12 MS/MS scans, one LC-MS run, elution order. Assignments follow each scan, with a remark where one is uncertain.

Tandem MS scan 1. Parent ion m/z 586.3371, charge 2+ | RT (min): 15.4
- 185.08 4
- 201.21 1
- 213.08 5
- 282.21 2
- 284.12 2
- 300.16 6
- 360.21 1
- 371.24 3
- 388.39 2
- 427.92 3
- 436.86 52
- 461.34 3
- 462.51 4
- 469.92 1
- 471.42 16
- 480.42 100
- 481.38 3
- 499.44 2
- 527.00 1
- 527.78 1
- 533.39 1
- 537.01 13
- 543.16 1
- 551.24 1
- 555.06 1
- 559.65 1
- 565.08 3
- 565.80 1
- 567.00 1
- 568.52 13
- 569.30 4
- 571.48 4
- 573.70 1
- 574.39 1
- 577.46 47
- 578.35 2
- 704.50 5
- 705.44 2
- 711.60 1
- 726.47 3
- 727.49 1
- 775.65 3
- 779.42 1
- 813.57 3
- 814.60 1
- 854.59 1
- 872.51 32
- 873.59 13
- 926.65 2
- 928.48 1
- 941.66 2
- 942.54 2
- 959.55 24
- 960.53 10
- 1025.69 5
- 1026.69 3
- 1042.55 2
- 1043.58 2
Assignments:
y7	872.51
y7^2	436.86
y8 +S	959.55
y8^2	480.42
y9^2 +L	537.01
b2 +VL	213.08
b8	926.65
b9^2 +A	499.44
y8-18^2	471.42
a2	185.08
prec-18^2	577.46
y7 iso1	873.59
y8 iso1	960.53
Likeliest peptide: VLSWNRVAAR
Chance of being right: 85%
Mass error: -2.2 ppm
Bond coverage: 5 of 9
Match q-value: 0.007
Precursor neutral mass: 1170.660 Da

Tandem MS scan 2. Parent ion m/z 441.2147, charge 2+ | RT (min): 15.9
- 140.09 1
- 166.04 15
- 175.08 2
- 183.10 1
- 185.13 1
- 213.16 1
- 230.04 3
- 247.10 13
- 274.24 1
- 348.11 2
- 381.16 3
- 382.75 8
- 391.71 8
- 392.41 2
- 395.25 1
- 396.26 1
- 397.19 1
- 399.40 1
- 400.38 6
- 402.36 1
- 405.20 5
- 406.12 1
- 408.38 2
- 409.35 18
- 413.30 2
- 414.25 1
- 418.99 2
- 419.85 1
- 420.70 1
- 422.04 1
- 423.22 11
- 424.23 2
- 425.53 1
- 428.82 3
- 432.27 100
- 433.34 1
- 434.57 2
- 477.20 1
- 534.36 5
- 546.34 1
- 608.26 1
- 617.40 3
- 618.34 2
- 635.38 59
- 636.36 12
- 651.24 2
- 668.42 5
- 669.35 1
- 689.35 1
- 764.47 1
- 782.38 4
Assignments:
y1 +R	175.08
y3 +MV	405.20
y4 +E	534.36
y5 +T	635.38
y6 +M(ox)	782.38
y6^2	391.71
b2 +VM(ox)	247.10
b3 +T	348.11
y5-18	617.40
y6-18^2	382.75
b2-17	230.04
prec-18^2	432.27
y3 iso1	406.12
y5 iso1	636.36
Likeliest peptide: VM(ox)TEMVR
Chance of being right: 98%
Mass error: +0.2 ppm
Bond coverage: 5 of 6
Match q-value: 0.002
Precursor neutral mass: 880.415 Da

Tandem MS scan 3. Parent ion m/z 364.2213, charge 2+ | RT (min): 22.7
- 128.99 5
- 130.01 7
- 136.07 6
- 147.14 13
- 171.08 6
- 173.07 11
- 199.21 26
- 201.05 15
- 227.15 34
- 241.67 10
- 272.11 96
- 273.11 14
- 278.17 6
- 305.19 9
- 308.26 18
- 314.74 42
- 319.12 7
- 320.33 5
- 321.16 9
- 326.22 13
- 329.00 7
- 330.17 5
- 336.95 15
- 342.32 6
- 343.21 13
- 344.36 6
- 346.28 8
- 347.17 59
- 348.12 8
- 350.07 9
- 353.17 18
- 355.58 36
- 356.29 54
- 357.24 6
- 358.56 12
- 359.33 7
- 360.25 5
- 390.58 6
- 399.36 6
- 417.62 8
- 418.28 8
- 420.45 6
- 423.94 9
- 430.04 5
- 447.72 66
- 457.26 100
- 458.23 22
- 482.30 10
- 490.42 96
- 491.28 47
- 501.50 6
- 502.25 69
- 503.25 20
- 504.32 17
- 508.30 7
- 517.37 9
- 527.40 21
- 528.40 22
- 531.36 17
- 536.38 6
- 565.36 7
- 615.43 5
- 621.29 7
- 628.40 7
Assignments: none made
Likeliest peptide: not identified
Precursor neutral mass: 726.428 Da

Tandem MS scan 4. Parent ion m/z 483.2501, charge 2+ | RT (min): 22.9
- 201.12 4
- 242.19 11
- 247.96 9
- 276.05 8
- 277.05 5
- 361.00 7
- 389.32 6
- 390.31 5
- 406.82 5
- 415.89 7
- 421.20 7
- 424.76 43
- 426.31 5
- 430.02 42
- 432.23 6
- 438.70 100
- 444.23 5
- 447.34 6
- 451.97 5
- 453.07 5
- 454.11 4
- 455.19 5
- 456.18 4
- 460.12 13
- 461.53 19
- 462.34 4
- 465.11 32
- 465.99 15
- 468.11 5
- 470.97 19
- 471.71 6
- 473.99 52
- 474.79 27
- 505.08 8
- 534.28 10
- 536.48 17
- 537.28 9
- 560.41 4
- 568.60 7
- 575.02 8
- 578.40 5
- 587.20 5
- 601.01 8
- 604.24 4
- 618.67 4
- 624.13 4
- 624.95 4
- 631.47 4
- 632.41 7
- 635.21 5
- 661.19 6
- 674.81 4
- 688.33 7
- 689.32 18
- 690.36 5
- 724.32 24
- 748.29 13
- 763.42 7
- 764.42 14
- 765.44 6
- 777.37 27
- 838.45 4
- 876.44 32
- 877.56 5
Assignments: none made
Likeliest peptide: none found
Precursor neutral mass: 964.486 Da

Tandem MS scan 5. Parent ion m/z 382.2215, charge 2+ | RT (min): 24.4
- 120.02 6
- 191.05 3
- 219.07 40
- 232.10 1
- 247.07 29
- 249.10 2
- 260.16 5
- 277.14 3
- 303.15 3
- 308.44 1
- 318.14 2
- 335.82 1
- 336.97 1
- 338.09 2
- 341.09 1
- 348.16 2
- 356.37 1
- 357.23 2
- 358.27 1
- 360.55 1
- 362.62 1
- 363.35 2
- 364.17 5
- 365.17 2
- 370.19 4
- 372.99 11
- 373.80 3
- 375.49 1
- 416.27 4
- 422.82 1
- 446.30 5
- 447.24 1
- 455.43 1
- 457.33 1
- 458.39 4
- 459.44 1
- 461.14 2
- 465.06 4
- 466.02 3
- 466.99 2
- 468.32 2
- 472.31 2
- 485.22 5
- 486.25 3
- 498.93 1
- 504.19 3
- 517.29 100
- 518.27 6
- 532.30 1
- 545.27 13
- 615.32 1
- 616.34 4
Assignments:
y2 +LK	260.16
y4 +GE	446.30
y5 +A	517.29
y6 +V	616.34
b2 +FV	247.07
b3 +A	318.14
b5 +GE	504.19
a2	219.07
prec-18^2	372.99
y4 iso1	447.24
y5 iso1	518.27
Likeliest peptide: FVAGELK
Chance of being right: 80%
Precursor neutral mass: 762.428 Da

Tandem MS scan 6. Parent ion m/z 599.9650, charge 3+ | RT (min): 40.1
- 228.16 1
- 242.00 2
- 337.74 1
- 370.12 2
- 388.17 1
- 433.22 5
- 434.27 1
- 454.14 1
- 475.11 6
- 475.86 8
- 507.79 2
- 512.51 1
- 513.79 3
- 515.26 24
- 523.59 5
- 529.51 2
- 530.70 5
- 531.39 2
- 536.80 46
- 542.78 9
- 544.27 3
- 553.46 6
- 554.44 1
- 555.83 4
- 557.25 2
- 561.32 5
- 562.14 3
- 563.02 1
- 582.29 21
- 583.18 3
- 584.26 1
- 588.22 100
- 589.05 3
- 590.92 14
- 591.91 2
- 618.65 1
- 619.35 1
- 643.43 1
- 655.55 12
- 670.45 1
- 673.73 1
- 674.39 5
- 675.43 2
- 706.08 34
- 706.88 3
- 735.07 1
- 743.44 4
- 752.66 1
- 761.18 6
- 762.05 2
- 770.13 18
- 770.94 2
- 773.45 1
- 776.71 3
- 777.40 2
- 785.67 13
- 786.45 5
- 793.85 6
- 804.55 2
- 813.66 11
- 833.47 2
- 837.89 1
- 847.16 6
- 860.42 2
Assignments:
y4	433.22
y5 +Q	561.32
y6 +L	674.39
y10^2	555.83
y15^2	785.67
y5-17	544.27
y4 iso1	434.27
y6 iso1	675.43
Likeliest peptide: NITEAGTSYSVLQGNDK picked at isotope +1
Chance of being right: 45%
Close rivals: DGSQTEGISYSVADKIK (40%)
Precursor neutral mass: 1796.873 Da (M+1 peak)

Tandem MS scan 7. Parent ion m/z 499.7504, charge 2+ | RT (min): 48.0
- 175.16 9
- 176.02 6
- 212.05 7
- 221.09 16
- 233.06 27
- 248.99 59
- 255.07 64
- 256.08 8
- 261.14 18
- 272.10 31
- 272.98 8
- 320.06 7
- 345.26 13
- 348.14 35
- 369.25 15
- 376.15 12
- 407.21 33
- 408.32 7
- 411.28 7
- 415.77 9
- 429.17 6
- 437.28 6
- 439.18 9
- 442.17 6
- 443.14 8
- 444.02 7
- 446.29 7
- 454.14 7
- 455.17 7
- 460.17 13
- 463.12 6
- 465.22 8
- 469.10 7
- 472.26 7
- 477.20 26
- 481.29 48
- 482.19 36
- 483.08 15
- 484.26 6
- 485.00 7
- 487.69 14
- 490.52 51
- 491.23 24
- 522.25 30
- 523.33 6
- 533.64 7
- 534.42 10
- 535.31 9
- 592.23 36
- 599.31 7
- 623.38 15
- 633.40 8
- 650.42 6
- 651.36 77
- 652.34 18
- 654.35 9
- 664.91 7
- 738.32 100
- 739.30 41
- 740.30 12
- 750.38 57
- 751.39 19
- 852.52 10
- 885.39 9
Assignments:
y3 +FLK	407.21
y4 +D	522.25
y5 +E	651.36
y6 +V	750.38
y6^2	376.15
b2 +(pyro)-QH	248.99
b3 +V	348.14
b4 +E	477.20
b5 +D	592.23
b7 +FL	852.52
b4-17	460.17
a2	221.09
a3	320.06
prec-18^2	490.52
y3 iso1	408.32
y4 iso1	523.33
y5 iso1	652.34
y6 iso1	751.39
Likeliest peptide: (pyro)-QHVEDFLK
Chance of being right: 98%
Mass error: -0.6 ppm
Bond coverage: 5 of 7
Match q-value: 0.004
Precursor neutral mass: 997.486 Da

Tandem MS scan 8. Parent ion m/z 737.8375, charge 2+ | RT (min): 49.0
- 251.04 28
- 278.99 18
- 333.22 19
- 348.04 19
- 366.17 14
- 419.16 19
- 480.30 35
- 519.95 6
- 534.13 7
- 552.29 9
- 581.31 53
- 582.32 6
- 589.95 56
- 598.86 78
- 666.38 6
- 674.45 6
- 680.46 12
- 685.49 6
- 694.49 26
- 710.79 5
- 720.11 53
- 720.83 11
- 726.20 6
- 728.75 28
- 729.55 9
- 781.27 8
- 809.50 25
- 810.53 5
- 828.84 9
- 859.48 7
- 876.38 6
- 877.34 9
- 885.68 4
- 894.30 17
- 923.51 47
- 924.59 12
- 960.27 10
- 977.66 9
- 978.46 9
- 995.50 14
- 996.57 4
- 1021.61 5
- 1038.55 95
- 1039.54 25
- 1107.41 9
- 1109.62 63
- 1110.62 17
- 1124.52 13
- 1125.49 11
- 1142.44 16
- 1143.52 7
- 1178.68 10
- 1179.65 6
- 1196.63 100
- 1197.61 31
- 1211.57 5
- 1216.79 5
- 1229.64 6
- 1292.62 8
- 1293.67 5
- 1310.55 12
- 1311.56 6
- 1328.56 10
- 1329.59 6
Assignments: none made
Likeliest peptide: not identified
Precursor neutral mass: 1473.660 Da

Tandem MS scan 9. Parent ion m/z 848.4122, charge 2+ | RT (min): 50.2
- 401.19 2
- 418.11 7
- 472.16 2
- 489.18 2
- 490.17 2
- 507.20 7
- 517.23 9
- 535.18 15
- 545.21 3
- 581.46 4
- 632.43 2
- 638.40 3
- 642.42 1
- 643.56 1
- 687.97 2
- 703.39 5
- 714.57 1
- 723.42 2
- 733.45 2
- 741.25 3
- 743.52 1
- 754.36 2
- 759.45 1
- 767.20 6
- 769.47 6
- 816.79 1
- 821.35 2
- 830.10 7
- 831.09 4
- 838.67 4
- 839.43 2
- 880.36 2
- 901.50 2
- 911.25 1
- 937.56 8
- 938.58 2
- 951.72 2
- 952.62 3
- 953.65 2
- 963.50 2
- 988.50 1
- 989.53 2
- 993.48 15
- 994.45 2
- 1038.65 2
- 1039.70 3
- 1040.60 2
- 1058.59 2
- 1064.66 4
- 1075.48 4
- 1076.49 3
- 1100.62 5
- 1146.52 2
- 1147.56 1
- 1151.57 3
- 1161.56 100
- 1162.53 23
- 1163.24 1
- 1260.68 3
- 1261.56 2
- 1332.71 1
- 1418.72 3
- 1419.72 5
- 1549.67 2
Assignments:
y3 +NER	418.11
y10	1151.57
b5	545.21
b11-17	1146.52
b12-18	1260.68
a5	517.23
b11-17 iso1	1147.56
Likeliest peptide: RMGLSVTM(ox)ITGDNER
Chance of being right: 50%
Precursor neutral mass: 1694.810 Da

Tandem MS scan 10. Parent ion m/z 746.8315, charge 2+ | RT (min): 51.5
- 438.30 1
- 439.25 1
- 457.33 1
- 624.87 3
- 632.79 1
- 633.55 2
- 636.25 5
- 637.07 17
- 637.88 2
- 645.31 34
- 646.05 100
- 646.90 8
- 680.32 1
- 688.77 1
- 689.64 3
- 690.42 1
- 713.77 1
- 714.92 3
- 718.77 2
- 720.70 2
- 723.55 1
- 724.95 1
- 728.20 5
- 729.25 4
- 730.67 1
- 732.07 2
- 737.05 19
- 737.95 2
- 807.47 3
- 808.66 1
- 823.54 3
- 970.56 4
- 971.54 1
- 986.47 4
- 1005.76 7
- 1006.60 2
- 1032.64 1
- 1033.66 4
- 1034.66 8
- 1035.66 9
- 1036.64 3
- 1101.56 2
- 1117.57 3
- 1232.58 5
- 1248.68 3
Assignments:
y7	823.54
y8 +Y	986.47
y9 +M	1117.57
y10 +M	1248.68
y10^2	624.87
Likeliest peptide: LMMMYSDVVM(ox)EK
Chance of being right: 35%
Close rivals: LMMM(ox)YSDVVMEK (25%); LMM(ox)MYSDVVMEK (20%); LM(ox)MMYSDVVMEK (10%)
Precursor neutral mass: 1491.648 Da

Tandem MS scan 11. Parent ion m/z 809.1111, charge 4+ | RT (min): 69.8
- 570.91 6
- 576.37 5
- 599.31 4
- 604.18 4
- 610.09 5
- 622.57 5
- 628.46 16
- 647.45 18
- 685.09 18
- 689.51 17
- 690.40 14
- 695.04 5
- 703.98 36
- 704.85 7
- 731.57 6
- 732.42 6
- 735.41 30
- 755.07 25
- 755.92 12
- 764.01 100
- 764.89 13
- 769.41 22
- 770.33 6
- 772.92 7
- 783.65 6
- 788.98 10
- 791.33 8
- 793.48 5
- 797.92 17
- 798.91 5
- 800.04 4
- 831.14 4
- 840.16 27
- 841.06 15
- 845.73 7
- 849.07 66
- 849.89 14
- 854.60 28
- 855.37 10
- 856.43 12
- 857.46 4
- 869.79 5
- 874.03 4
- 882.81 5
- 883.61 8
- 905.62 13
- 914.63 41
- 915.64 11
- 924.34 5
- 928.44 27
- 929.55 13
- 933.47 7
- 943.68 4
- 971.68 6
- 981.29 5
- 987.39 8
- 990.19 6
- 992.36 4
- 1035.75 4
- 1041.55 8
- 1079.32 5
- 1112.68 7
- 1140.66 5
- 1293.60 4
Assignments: none made
Likeliest peptide: none found
Precursor neutral mass: 3232.415 Da

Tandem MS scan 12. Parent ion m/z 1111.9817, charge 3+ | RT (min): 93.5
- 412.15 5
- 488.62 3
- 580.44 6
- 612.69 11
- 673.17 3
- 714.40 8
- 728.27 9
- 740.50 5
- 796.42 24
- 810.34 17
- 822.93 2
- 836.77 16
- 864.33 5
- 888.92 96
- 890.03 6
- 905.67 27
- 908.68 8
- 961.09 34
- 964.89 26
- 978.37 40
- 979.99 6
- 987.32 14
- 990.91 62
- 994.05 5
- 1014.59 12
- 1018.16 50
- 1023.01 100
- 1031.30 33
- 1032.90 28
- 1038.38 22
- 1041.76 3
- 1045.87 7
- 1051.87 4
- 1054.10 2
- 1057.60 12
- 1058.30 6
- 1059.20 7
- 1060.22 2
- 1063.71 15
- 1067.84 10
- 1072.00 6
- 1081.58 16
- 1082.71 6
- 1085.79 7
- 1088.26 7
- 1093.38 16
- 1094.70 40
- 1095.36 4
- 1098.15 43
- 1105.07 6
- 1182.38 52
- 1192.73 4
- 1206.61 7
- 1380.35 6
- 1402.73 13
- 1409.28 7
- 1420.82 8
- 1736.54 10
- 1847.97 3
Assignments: none made
Likeliest peptide: unknown
Precursor neutral mass: 3332.923 Da

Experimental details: Metaproteomics of a methanogenic limonene-degrading enrichment culture containing Methanosaeta and the Omnitrophica (OP3) epibiont Candidatus Velamenicoccus archaeovorus, to study its predatory metabolism. Two replicate cultures were split by differential centrifugation into three cell fractions (10kS cells, 100S aggregates, 100S cells), each separated by SDS-PAGE into 10 gel slices. Experimental condition: run type: fraction series; organism: Methanosaeta and Candidatus Velamenicoccus archaeovorus (enrichment culture); material: cells; medium: methanogenic medium with limonene as carbon source; extract: 10 000 S pellet (10kS cells); fraction: gel slice 01. The enzyme used for digestion was trypsin. Tandem mass spectra were obtained on LTQ Orbitrap Velos by means of CID fragmentation. Low-resolution MS/MS; allow 0.5 m/z on fragment masses.